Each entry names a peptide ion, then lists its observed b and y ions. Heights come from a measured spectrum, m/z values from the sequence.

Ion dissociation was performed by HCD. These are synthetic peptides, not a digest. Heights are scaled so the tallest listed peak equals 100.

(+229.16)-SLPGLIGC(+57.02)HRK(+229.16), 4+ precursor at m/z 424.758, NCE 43
317.202 88 b1
335.222 8 y3++
376.276 54 y1
415.237 15 y4++
430.286 100 b2
443.748 71 y5++
500.290 46 y6++
527.339 11 b3
556.832 9 y7++
584.361 71 b4
633.869 2 y9++
697.445 8 b5
829.466 1 y4
886.488 2 y5

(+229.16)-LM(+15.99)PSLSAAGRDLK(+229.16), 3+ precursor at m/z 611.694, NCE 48
343.254 100 b1
376.276 77 y1
409.258 6 y5++
444.777 3 y6++
480.295 13 y7++
489.360 66 y2
490.290 25 b2
523.811 6 y8++
580.353 15 y9++
587.342 5 b3
604.387 27 y3
623.869 6 y10++
672.396 25 y11++
674.374 6 b4
787.459 3 b5
817.509 3 y5
888.546 5 y6
1046.616 7 y8
1246.732 4 y10
1343.784 6 y11
1457.798 4 b12

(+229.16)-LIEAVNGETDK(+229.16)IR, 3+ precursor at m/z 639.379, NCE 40
175.119 60 y1
288.203 7 y2
323.234 71 y3++
343.254 77 b1
380.748 7 y4++
431.271 24 y5++
456.338 44 b2
524.303 23 y7++
581.325 10 y8++
585.381 90 b3
630.859 8 y9++
645.461 24 y3
656.418 100 b4
666.378 19 y10++
730.899 22 y11++
755.486 32 b5
760.488 6 y4
787.441 27 y12++
814.967 8 b11++
861.536 23 y5
869.529 10 b6
871.509 22 b12++
926.551 7 b7
990.578 6 y6
1047.600 28 y7
1055.593 7 b8
1161.642 36 y8
1260.711 17 y9
1271.668 16 b10
1331.748 15 y10
1460.791 9 y11
1573.875 3 y12

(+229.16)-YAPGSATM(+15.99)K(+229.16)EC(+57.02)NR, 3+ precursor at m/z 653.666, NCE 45
175.119 40 y1
289.162 9 y2
393.234 100 b1
449.193 27 y3
464.271 88 b2
468.250 6 y5++
561.323 4 b3
578.235 11 y4
618.345 21 b4
705.377 20 b5
776.414 13 b6
877.462 6 b7
935.493 5 y5
1183.576 2 y7